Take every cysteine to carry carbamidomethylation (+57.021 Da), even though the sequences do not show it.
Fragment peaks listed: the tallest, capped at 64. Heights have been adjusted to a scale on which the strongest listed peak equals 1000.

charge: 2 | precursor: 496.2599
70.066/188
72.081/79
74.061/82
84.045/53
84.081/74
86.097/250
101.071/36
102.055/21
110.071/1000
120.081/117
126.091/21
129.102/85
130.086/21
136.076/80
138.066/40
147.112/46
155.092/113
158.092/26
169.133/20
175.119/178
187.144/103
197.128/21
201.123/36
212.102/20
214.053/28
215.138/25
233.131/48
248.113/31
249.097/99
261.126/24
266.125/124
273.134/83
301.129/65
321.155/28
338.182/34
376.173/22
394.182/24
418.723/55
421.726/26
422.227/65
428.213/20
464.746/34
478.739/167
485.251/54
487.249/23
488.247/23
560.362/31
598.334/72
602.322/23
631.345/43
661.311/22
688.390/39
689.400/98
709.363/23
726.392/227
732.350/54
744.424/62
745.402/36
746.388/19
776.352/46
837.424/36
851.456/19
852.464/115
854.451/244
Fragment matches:
y(1)+: 175.119
y(2)+: 338.182
y(3)+: 485.251
y(4)+: 598.334
y(5)+: 726.392
y(6)+: 854.451
b(2)+: 266.125
b(3)+: 394.182
y(1)-NH3+: 158.092
y(2)-NH3+: 321.155
y(5)-NH3+: 709.363
y(6)-NH3+: 837.424
b(2)-H2O+: 248.113
b(2)-NH3+: 249.097
b(3)-H2O+: 376.173
precursor-H2O++: 487.249
Q-NH3 immonium: 84.045
L/I immonium: 86.097
Q immonium: 101.071
H immonium: 110.071
F immonium: 120.081
Y immonium: 136.076
Call: HQQLFYR
Chance of being right: 99%
PTMs: none
Chemical formula: C46H66N14O11
Calculated mass: 990.5035 Da
Precursor error: +1.7 ppm
Intensity explained: 55%
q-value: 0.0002
Precursor neutral mass: 990.505 Da
Order not shown by the fragments: none

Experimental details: Comparative proteomics of salivary glands from two phytophagous stink bugs, the invasive brown marmorated stink bug and the native southern green stink bug, to characterise salivary proteins potentially involved in plant-insect interactions. Salivary glands were dissected from mature females of each species and analysed by LC-MS/MS. The proteins had been digested by trypsin. Acquisition instrument: Q Exactive Plus.